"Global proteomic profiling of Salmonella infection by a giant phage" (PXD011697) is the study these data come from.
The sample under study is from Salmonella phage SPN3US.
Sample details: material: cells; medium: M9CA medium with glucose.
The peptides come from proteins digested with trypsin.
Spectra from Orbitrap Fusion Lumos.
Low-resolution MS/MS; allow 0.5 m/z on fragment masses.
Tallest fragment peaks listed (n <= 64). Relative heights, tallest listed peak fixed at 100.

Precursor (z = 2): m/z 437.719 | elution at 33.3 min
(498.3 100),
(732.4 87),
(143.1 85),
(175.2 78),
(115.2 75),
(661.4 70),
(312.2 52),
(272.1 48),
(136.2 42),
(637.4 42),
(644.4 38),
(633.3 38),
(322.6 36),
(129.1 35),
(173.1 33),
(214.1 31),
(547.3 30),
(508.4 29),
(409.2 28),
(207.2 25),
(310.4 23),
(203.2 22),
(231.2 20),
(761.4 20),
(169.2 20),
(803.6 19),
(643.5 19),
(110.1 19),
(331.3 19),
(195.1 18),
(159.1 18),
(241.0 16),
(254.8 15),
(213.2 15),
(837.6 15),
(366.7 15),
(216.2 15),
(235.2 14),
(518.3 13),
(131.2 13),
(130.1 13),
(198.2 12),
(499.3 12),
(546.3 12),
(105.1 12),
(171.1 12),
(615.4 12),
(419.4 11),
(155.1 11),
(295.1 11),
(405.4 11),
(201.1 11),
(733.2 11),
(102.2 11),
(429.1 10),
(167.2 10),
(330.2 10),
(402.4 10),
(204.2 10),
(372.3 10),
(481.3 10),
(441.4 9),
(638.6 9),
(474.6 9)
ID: AAAYWHR (confidence 99%)
Modifications: none
Monoisotopic mass: 873.4246 Da
Intensity explained: 46%
Measured neutral mass: 873.423 Da
Residues whose order the peaks leave open: none
Labelled peaks: y(1) at 175.2 | y(2) at 312.2 | y(3) at 498.3 | y(4) at 661.4 | y(4)^2 at 331.3 | y(5) at 732.4 | y(5)^2 at 366.7 | y(6) at 803.6 | y(6)^2 at 402.4 | b(2) at 143.1 | b(3) at 214.1 | y(3)-NH3 at 481.3 | a(2) at 115.2 | imm H at 110.1 | imm Y at 136.2 | imm W at 159.1 | y(3) iso1 at 499.3